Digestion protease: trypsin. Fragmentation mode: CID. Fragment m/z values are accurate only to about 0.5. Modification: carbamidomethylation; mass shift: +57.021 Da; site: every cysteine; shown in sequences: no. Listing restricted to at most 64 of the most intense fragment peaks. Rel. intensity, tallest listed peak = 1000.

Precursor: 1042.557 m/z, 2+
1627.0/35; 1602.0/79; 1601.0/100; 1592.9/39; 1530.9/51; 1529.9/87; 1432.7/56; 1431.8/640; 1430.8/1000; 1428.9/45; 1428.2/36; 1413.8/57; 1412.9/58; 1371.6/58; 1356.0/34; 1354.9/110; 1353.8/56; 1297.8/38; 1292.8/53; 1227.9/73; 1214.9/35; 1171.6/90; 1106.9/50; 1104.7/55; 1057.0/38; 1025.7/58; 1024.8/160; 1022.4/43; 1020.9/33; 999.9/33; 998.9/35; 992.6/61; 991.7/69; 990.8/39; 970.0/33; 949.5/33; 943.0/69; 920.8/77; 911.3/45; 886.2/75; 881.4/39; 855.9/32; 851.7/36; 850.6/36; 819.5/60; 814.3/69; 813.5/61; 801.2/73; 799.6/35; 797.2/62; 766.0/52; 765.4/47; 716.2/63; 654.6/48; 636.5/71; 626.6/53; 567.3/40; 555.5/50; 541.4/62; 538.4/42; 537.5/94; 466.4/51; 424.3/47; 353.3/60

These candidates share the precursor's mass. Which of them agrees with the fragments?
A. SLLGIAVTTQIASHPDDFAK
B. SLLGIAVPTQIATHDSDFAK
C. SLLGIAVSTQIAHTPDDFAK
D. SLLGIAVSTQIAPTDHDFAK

B - SLLGIAVPTQIATHDSDFAK. Matched b and y ion counts: 11 for A, 16 for B, 11 for C and 11 for D.

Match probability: 99%
Peak annotations:
  1430.8 y13
  1431.8 y13 M+1
  1601.0 y15
  537.5 b6-H2O
  1529.9 y14
  1602.0 y15 M+1
  886.2 y17++
  801.2 y15++
  636.5 b7-H2O
  991.7 y9
  716.2 y13++
  819.5 y7
  353.3 b4-H2O
  1104.7 y10
  626.6 a7
  466.4 b5-H2O
  1530.9 y14 M+1
  555.5 b6
  654.6 b7
  567.3 y5